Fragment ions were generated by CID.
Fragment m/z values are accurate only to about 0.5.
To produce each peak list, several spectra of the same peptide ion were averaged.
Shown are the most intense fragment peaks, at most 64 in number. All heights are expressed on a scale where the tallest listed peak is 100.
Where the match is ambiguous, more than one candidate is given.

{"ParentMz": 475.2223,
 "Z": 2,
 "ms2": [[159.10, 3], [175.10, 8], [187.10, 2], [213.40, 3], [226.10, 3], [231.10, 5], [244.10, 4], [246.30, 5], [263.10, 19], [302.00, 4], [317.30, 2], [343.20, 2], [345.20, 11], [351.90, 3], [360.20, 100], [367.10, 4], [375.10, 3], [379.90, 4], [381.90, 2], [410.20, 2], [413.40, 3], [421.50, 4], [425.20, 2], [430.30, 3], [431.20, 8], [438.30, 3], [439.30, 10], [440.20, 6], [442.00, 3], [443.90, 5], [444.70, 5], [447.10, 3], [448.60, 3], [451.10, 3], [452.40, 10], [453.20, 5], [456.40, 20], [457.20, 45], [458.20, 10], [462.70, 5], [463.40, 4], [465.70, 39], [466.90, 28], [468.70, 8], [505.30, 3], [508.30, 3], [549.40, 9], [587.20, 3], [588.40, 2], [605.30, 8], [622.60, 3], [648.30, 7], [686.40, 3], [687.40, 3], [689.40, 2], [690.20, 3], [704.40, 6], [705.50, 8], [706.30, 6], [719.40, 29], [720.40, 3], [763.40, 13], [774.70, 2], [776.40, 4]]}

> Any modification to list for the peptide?
Nope.

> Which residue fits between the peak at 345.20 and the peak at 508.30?
The residue matching the gap of 163.10 is tyrosine (Y), residue mass 163.06.

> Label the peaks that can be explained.
175.10 y1, 345.20 y3, 508.30 y4, 719.40 y6, 360.20 y6²⁺, 231.10 b2, 704.40 b6, 425.20 b4-NH3, 587.20 b5-H2O, 720.40 y6 M+1

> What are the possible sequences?
DDPNYVAR (firm, 99%)